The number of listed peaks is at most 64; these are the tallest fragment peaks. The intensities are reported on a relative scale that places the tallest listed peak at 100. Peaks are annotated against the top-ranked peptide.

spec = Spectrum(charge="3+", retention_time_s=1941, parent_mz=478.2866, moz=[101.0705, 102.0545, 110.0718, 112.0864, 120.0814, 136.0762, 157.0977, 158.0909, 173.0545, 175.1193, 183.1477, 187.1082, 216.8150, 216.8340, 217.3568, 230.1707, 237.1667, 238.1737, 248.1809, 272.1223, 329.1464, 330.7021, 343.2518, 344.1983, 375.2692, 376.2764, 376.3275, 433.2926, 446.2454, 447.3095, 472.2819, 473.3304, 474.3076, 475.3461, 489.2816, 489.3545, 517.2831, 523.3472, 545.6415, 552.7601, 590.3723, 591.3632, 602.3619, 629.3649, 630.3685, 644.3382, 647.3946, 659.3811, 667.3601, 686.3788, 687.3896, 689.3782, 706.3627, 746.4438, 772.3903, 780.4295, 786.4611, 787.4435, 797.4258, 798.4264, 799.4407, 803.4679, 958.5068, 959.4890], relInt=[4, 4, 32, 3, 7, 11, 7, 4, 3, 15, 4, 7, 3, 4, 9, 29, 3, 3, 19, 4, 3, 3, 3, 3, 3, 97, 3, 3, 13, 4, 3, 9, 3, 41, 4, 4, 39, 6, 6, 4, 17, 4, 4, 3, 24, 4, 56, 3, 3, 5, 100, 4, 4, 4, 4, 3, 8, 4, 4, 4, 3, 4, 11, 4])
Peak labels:
m/z 376.2764: y1+ +K[+229.1629]
m/z 475.3461: y2+ +V
m/z 238.1737: y2++
m/z 590.3723: y3+ +D
m/z 647.3946: y4+ +G
m/z 446.2454: b2+ +[+229.1629]-SE
m/z 517.2831: b3+ +A
m/z 630.3685: b4+ +L
m/z 687.3896: b5+ +G
m/z 786.4611: b6+ +V
m/z 958.5068: b8+ +GD
m/z 472.2819: p-H2O+++
m/z 157.0977: int. GV
m/z 173.0545: int. GD
m/z 272.1223: int. VGD
m/z 329.1464: int. GVGD
m/z 102.0545: Imm-E
m/z 230.1707: tag ion
Peptide: [+229.1629]-SEALGVGDVK[+229.1629]
Match confidence: 0.99
Error: +2.8 ppm
Bonds covered: 8 of 9
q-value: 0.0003
Residues the ladder does not order: S1-E2

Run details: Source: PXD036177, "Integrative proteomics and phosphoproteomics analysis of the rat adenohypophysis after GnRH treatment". The sample was prepared from Rattus norvegicus. Sample details: material: adenohypophysis; multiplexed conditions: negative control and GnRH (gonadorelin) treated. Protein cleavage by trypsin. Tandem mass spectra were obtained on Q Exactive HF by means of HCD fragmentation.